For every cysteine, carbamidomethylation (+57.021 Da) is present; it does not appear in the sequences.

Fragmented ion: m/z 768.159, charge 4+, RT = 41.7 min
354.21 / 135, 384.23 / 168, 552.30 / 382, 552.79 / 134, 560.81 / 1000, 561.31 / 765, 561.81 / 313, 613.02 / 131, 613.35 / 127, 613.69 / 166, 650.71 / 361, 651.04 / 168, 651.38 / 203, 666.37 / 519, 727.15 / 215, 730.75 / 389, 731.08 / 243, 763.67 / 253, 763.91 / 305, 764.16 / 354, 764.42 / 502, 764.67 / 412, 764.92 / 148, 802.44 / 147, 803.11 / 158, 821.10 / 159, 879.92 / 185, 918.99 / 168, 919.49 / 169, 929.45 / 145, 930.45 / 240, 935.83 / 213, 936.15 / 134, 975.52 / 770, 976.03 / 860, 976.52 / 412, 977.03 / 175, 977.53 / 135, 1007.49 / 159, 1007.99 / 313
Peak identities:
666.37  y6
384.23  y7++ +T
560.81  y11++
919.49  b15++
976.03  b16++ +I
650.71  b16+++
730.75  b19+++ +PAA
802.44  b21+++ +NT
936.15  b25+++
763.91  prec-H2O++++
Best match: KLICCDILDVLDKHLIPAANTGESKVF
Certainty: fairly confident, 90%
Modified residues: only the fixed ones
Chemical formula: C136H225N35O41S2
Share of listed intensity explained: 34%
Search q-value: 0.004
From protein: 14-3-3 protein epsilon (YWHAE, P62258)
Taxon: Homo sapiens
Stretches of unproven order: K1-L15, P17-A19, G22-K25, V26-F27

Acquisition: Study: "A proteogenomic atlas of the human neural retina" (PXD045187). Taxon: Homo sapiens. The protease here was chymotrypsin. Analysis was carried out on timsTOF Pro 2. Fragment tolerance: 0.5 m/z.